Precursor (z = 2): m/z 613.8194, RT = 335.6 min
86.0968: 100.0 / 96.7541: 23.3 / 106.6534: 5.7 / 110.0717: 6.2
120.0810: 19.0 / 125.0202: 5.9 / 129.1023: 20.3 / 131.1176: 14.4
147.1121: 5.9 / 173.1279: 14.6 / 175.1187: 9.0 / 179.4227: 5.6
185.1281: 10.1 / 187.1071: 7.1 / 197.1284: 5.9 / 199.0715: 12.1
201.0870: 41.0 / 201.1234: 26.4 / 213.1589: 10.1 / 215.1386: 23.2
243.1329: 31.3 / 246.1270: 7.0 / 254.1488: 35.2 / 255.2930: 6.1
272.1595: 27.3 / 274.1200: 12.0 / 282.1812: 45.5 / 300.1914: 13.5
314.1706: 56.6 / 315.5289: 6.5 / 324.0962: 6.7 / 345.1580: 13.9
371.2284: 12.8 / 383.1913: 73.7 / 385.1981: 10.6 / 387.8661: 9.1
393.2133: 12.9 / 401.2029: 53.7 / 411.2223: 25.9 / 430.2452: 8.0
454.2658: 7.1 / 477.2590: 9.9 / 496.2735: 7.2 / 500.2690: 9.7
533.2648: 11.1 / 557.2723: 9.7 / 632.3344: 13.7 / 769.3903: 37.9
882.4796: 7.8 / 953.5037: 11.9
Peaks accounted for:
| m/z | ion |
|---|---|
| 175.1187 | y1 |
| 533.2648 | y5 |
| 632.3344 | y6 |
| 769.3903 | y7 |
| 385.1981 | y7^2 |
| 882.4796 | y8 |
| 953.5037 | y9 |
| 477.2590 | y9^2 |
| 557.2723 | y10^2 |
| 274.1200 | b2 |
| 345.1580 | b3 |
| 246.1270 | a2 |
| 86.0968 | immonium L/I |
| 110.0717 | immonium H |
Ranked matches:
1) IC[+57.0215]ALHVTEGAR [near certain]
Formula: C51H87N17O16S
Calculated monoisotopic mass: 1225.6237 Da
Explained intensity: 27%
Bond coverage: 7 of 10
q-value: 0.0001
Neutral mass: 1225.624 Da
Residues whose order the peaks leave open: T7-A10

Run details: This one is from Trichoplax sp. H2. Conditions of this sample: material: whole animals. The protein sample was treated with trypsin for digestion. MS instrument: Q Exactive | fragmentation: HCD.